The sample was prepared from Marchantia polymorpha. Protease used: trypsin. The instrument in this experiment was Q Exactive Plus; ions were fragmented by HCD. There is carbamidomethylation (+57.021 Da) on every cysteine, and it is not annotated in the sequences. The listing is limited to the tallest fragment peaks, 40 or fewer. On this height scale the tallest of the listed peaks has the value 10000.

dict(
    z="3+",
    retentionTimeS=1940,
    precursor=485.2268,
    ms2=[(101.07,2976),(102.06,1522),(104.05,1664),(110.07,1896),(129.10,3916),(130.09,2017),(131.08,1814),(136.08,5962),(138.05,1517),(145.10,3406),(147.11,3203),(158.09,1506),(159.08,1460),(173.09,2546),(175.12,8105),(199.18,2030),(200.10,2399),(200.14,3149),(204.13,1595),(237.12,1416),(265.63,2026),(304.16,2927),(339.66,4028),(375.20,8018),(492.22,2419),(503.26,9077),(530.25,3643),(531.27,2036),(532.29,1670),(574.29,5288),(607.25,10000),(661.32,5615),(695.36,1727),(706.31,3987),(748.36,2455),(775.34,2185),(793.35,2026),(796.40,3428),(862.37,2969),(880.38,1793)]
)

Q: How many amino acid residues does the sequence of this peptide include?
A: 13 residues.

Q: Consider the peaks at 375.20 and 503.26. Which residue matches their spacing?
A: Gap 128.06: glutamine (Q), residue mass 128.06.

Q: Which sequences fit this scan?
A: DYRGDVSSAQAER
How sure: almost certain

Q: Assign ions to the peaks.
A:
| m/z | ion |
|---|---|
| 101.07 | Imm-Q |
| 102.06 | Imm-E |
| 131.08 | internal-SA-CO |
| 136.08 | Imm-Y |
| 158.09 | y1-NH3 |
| 159.08 | internal-SA |
| 175.12 | y1 |
| 200.10 | internal-AQ |
| 304.16 | y2 |
| 375.20 | y3 |
| 492.22 | b4 |
| 503.26 | y4 |
| 574.29 | y5 |
| 607.25 | b5 |
| 661.32 | y6 |
| 706.31 | b6 |
| 748.36 | y7 |
| 775.34 | b7-H2O |
| 793.35 | b7 |
| 862.37 | b8-H2O |
| 880.38 | b8 |

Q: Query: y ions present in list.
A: y1, y2, y3, y4, y5, y6 and y7.

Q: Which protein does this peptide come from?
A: MHD domain-containing protein (AXG93_4368s1540, A0A176VY07), residues 22 to 34; number of other genes with the same peptide: 1.